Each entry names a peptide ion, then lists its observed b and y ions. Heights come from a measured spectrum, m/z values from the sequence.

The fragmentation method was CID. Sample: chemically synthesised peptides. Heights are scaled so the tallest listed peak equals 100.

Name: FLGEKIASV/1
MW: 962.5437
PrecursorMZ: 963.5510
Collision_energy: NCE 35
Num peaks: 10
318.181 2 b3
447.224 18 b4
517.334 8 y5
575.319 23 b5
646.377 7 y6
688.403 88 b6
703.398 15 y7
759.440 100 b7
816.483 1 y8
846.472 70 b8

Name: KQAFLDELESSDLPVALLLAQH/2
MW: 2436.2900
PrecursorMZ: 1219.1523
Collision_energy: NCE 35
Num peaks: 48
355.172 5 y3
468.257 10 y4
475.266 4 b4
581.341 12 y5
588.350 8 b5
595.351 1 y11²⁺
624.809 2 b11²⁺
638.867 3 y12²⁺
682.322 2 b12²⁺
694.425 10 y6
703.377 25 b6
738.864 4 b13²⁺
765.462 19 y7
787.391 2 b14²⁺
803.446 4 y15²⁺
832.420 11 b7
836.925 8 b15²⁺
864.530 7 y8
867.967 2 y16²⁺
872.444 8 b16²⁺
925.481 4 y17²⁺
928.986 17 b17²⁺
945.504 25 b8
961.583 93 y9
985.528 14 b18²⁺
1042.070 19 b19²⁺
1055.557 3 y19²⁺
1074.547 95 b9
1077.588 13 b20²⁺
1091.076 4 y20²⁺
1141.618 27 b21²⁺
1155.105 13 y21²⁺
1161.579 15 b10
1189.694 16 y11
1248.611 13 b11
1276.726 19 y12
1363.758 100 y13
1476.722 78 b13
1492.801 32 y14
1573.774 3 b14
1605.885 21 y15
1672.843 18 b15
1734.927 24 y16
1743.880 12 b16
1849.954 13 y17
1856.964 18 b17
1963.038 6 y18
1970.048 15 b18

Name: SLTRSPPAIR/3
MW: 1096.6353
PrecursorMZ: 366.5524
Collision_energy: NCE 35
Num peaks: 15
201.123 18 b2
228.650 2 y4²⁺
273.156 2 b5²⁺
277.176 17 y5²⁺
288.203 2 y2
320.692 2 y6²⁺
321.682 16 b6²⁺
359.240 6 y3
398.743 2 y7²⁺
449.267 100 y8²⁺
456.293 27 y4
458.272 2 b4
505.809 3 y9²⁺
545.304 6 b5
553.346 1 y5

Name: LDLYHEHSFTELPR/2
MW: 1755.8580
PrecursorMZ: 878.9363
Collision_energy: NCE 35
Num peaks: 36
272.172 6 y2
342.202 9 b3
385.256 19 y3
425.227 4 y7²⁺
454.717 4 b7²⁺
493.756 2 y8²⁺
498.233 2 b8²⁺
505.266 6 b4
514.298 13 y4
558.278 6 y9²⁺
571.767 4 b9²⁺
615.346 24 y5
622.291 4 b10²⁺
626.807 57 y10²⁺
642.325 11 b5
686.812 11 b11²⁺
708.339 35 y11²⁺
743.354 4 b12²⁺
762.414 33 y6
764.881 100 y12²⁺
771.367 44 b6
791.880 7 b13²⁺
822.394 11 y13²⁺
849.446 65 y7
908.426 13 b7
986.505 98 y8
995.458 11 b8
1115.548 39 y9
1142.526 6 b9
1243.574 4 b10
1252.607 24 y10
1372.617 13 b11
1415.670 4 y11
1485.701 15 b12
1528.754 4 y12
1582.754 7 b13

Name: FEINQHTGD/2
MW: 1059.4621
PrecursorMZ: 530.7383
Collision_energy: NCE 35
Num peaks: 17
277.118 71 b2
292.114 5 y3
390.202 12 b3
392.683 10 y7²⁺
429.173 14 y4
435.709 6 b7²⁺
457.204 2 y8²⁺
464.220 6 b8²⁺
504.245 10 b4
557.231 7 y5
632.304 4 b5
671.274 57 y6
769.363 8 b6
784.358 100 y7
870.410 2 b7
913.401 6 y8
927.432 1 b8